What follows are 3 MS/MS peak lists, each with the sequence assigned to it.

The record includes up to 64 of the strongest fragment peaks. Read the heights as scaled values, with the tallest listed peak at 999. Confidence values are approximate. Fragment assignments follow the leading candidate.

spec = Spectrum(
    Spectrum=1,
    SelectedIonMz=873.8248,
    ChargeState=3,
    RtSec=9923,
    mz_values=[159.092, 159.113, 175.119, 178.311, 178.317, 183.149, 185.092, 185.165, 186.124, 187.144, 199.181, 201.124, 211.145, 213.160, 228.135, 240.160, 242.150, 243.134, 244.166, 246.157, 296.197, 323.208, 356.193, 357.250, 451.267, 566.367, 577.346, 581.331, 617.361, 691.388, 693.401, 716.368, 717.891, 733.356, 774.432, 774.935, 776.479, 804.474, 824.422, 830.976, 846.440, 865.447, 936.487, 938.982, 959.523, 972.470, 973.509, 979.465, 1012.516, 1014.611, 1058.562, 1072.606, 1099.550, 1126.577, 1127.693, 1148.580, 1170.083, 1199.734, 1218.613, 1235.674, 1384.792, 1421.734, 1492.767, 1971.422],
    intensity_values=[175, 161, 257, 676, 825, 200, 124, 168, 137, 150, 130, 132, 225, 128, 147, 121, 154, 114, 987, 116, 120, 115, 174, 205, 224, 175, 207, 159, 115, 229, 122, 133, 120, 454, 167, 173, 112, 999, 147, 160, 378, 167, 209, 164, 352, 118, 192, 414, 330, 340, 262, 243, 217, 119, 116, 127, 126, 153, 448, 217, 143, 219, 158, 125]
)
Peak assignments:
- y2, 244.166
- y3, 357.250
- y6, 733.356
- y7, 846.440
- y8, 959.523
- y9, 1072.606
- y10, 1235.674
- y12, 1421.734
- y13, 1492.767
- b6, 577.346
- b8, 691.388
- b9, 804.474
- b10²⁺, 451.267
- b11, 1014.611
- b12, 1127.693
- b15, 1384.792
- b16²⁺, 774.432
- b17²⁺, 830.976
- a9, 776.479
- int(IGG), 228.135
- int(AIG), 242.150
- int(PLLAGE), 581.331
- b16²⁺ isotope, 774.935
Match: ALHAAIGGIPLLAGEYIILC(cam)SEIPK (almost certain)
PTMs: carbamidomethylation on C20; Matched intensity: 44%; Bond coverage: 14 of 24; Protein: Napsin-A (NAPSA, O96009); Species: Homo sapiens

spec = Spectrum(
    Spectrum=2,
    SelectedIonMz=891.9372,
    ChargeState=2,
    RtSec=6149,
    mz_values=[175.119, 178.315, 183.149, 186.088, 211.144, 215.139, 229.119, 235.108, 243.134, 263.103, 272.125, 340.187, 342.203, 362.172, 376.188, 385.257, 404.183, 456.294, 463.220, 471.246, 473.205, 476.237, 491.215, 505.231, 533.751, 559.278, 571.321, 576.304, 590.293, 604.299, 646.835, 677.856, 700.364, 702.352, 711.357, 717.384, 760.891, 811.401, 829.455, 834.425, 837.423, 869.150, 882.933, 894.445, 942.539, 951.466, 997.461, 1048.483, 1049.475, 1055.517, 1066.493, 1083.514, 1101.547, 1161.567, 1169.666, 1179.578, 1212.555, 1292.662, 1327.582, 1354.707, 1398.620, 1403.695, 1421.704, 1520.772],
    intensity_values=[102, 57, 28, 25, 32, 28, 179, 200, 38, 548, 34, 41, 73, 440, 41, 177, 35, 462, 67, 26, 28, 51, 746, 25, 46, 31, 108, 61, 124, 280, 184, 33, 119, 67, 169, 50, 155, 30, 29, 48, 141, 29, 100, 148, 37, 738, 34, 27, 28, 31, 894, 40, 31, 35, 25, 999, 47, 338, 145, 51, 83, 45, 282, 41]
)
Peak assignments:
- y1, 175.119
- y3, 385.257
- y4, 456.294
- y5, 571.321
- y6, 700.364
- y7, 837.423
- y8, 894.445
- y9, 951.466
- y9²⁺, 476.237
- y10, 1066.493
- y10²⁺, 533.751
- y11, 1179.578
- y11²⁺, 590.293
- y12, 1292.662
- y12²⁺, 646.835
- y13, 1421.704
- y13²⁺, 711.357
- y14, 1520.772
- y14²⁺, 760.891
- y15²⁺, 834.425
- b2, 263.103
- b3, 362.172
- b4, 491.215
- b5, 604.299
- b6, 717.384
- b10, 1083.514
- b11, 1212.555
- b12, 1327.582
- b13, 1398.620
- y10-H2O, 1048.483
- y10-NH3, 1049.475
- y11-H2O, 1161.567
- y13-H2O, 1403.695
- y13-H2O²⁺, 702.352
- b4-H2O, 473.205
- a2, 235.108
- a4, 463.220
- a5, 576.304
- a10, 1055.517
- parent-H2O²⁺, 882.933
- int(PL-CO), 183.149
- int(PL), 211.144
- int(EI-CO), 215.139
- int(VE), 229.119
- int(EI), 243.134
- int(VEI), 342.203
- int(FVE), 376.188
- int(EILD), 471.246
Match: DFVEILDGGHEDAPLR (almost certain)
PTMs: none; Matched intensity: 94%; Bond coverage: 14 of 15; Protein: Cubilin (CUBN, O60494); Species: Homo sapiens

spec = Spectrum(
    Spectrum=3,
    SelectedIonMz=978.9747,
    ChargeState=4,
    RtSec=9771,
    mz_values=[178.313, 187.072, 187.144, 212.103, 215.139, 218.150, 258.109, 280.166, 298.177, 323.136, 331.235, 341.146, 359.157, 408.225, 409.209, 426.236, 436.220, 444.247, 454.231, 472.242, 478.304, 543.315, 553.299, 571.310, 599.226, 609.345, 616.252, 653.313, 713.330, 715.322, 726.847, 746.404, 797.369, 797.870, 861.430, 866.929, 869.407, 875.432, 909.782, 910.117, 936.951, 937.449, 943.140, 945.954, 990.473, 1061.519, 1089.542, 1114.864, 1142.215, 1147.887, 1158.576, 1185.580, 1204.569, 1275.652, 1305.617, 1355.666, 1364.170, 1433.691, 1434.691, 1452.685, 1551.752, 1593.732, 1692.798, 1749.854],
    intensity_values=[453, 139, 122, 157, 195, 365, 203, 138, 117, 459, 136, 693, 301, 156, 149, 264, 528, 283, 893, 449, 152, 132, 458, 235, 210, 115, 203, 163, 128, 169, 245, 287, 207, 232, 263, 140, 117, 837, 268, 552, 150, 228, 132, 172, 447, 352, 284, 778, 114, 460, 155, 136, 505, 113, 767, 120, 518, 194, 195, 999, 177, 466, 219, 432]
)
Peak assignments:
- y2, 218.150
- y3, 331.235
- y4, 478.304
- y5, 609.345
- y6, 746.404
- y7, 861.430
- y8, 990.473
- y9, 1089.542
- y10, 1204.569
- y11, 1305.617
- y11²⁺, 653.313
- y12, 1452.685
- y12²⁺, 726.847
- y13, 1551.752
- y15, 1749.854
- y15²⁺, 875.432
- y23²⁺, 1364.170
- y23³⁺, 909.782
- y28³⁺, 1061.519
- y29³⁺, 1114.864
- y30³⁺, 1147.887
- y31³⁺, 1185.580
- b2, 187.072
- b3, 258.109
- b4, 359.157
- b5, 472.242
- b6, 571.310
- y23-NH3²⁺, 1355.666
- b4-H2O, 341.146
- b5-H2O, 454.231
- b6-H2O, 553.299
- b7-H2O, 713.330
- a5, 444.247
- a6, 543.315
- int(TL-CO), 187.144
- int(TL), 215.139
- int(PTV-H2O), 280.166
- int(PTV), 298.177
- y23³⁺ isotope, 910.117
Match: EGATLVC(cam)GGNQVPRPGFFFEPTVFTDVEDHMFIAK (almost certain)
PTMs: carbamidomethylation on C7; Matched intensity: 71%; Bond coverage: 20 of 34; Protein: Cytosolic 10-formyltetrahydrofolate dehydrogenase (ALDH1L1, O75891); Species: Homo sapiens

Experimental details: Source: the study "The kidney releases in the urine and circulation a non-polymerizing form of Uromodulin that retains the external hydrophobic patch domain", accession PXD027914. Organism: Homo sapiens. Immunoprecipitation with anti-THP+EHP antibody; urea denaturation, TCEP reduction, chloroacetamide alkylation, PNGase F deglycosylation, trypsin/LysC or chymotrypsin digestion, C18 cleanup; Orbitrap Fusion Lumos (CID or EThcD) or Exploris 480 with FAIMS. Recorded for this sample: method: Orbitrap Fusion Lumos, trypsin digest, EThcD. Protease used: trypsin. The fragments were produced by HCD.